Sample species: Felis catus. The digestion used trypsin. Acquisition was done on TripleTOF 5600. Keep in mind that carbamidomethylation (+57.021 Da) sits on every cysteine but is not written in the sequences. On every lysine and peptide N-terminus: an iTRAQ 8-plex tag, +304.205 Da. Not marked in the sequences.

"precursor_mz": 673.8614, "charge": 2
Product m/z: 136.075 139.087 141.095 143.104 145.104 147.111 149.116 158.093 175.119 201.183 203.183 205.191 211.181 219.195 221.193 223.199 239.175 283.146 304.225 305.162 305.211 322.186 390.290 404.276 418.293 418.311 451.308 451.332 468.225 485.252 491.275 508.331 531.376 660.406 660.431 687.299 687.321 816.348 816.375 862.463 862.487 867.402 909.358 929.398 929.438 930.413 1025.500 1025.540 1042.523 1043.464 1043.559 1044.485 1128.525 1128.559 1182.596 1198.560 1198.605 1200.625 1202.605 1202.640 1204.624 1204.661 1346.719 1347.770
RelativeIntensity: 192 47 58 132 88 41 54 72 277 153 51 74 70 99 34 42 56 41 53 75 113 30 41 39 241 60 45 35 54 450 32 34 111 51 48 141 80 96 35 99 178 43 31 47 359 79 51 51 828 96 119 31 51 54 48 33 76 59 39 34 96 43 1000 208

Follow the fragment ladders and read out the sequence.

Neutral mass 1345.708 Da (precursor m/z 673.8614, 2+).

y series, C-terminal residue first, counted from water plus a proton (19.018):
y1 175.119: +156.101 = R
y2 322.186: +147.067 = F
y3 485.252: +163.066 = Y
y5 687.321: +202.069 = a gap consistent with A + M, or D + S
y6 816.348: +129.027 = E
y7 929.438: +113.090 = L/I
The gap from the last y ion to the whole peptide (MH+) is 417.28, which corresponds to L/I with the terminal +304.21

b series, N-terminal end first, starting from the mass of a proton (1.007):
b1 418.293: +417.286 = L/I with the terminal +304.21
b2 531.376: +113.083 = L/I
b3 660.431: +129.055 = E
b5 862.487: +202.056 = a gap consistent with D + S
b6 1025.540: +163.053 = Y
Gap from the last b ion to MH+ - H2O: 303.16 = a gap consistent with F + R

Result: LLE(202.056 Da)YFR, incomplete where a mass is shown. Any L could be I.

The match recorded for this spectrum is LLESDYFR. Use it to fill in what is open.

SD accounts for the 202.056 gap (calc. 202.059).
Total: 1345.718 Da calculated, 1345.708 Da from the precursor.

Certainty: near certain, 99%
Annotated peaks: 136.075 imm(Y), 158.093 y1-NH3, 175.119 y1, 305.162 y2-NH3, 305.211 whole tag, 322.186 y2, 418.293 b1, 468.225 y3-NH3, 485.252 y3, 531.376 b2, 660.431 b3, 687.321 y5, 816.348 y6, 862.487 b5, 929.438 y7, 1025.540 b6